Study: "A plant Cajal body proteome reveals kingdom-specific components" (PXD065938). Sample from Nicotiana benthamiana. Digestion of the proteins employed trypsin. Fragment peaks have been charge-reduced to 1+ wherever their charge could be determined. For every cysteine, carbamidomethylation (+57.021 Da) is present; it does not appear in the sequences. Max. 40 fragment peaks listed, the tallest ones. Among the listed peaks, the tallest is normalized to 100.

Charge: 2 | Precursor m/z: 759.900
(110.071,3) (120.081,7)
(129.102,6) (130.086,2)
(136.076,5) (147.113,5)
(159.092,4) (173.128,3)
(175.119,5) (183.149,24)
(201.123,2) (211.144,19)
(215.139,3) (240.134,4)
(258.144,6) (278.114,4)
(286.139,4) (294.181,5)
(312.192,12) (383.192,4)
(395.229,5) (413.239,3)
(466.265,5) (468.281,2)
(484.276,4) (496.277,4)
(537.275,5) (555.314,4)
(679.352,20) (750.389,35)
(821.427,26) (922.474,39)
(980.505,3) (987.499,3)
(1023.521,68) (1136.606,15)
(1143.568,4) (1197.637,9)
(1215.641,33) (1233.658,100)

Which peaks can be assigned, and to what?
175.119  y1
537.275  y4
679.352  y6
750.389  y7
821.427  y8
922.474  y9
1023.521  y10
1136.606  y11
1233.658  y12
286.139  b3
383.192  b4
496.277  b5
1215.641  y12-H2O
258.144  a3
468.281  a5
183.149  IP-CO internal
211.144  IP internal
215.139  LT internal
294.181  PLT-H2O internal
312.192  PLT internal
413.239  PLTT internal
484.276  PLTTA internal
555.314  PLTTAA internal
120.081  Imm-F

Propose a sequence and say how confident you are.
N(+0.98)GIPLTTAAAANFTR
Estimated confidence: highly likely, 95%

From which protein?
Proteasome subunit beta (LOC104231763, A0A1U7X0C8, Nicotiana sylvestris), residues 71 to 85 (shared; other genes: 1).